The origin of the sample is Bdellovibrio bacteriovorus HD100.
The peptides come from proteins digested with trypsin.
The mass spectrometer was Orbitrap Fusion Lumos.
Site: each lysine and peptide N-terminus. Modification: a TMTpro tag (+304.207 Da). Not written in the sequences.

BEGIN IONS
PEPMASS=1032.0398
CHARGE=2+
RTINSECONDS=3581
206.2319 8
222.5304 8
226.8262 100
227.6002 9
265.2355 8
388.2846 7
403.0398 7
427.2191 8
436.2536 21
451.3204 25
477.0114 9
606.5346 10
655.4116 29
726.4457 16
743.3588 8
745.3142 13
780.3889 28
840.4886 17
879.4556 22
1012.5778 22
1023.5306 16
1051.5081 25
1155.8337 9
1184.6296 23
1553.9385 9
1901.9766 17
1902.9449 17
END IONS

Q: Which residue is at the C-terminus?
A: K (lysine).

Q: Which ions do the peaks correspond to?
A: 451.3204 = y1 | 655.4116 = y3 | 726.4457 = y4 | 840.4886 = y5 | 1012.5778 = y7 | 1184.6296 = y9 | 436.2536 = b1 | 780.3889 = b4 | 879.4556 = b5 | 1051.5081 = b7 | 1023.5306 = p-NH3^2

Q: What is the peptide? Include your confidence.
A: MTNEVGDTANAGFK, almost certain